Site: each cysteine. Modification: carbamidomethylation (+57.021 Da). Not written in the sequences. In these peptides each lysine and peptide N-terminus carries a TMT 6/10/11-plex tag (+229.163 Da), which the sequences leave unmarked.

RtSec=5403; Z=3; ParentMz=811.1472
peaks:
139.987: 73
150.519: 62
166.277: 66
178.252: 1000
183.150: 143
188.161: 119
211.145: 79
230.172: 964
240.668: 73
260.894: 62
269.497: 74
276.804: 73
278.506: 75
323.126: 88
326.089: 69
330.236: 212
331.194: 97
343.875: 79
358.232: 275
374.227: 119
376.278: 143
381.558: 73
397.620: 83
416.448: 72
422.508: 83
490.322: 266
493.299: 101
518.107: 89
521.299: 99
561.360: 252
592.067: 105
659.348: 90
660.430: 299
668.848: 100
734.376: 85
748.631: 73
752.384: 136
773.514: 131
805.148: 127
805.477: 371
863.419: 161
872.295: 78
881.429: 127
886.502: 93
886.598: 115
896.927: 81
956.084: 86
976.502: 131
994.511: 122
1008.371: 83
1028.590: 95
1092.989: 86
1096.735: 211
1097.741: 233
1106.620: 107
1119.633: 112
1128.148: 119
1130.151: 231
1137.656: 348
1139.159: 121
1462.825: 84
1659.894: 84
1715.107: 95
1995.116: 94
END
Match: unassigned
Neutral mass: 2430.420 Da

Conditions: Species of origin: Desulfitobacterium hafniense DCB-2. Conditions of this sample: strain: DCB-2; material: cells; extract: OFF-Gel peptide fraction; fraction: 11. Cleavage enzyme: trypsin. Instrument: Orbitrap Fusion Lumos (fragmentation by HCD).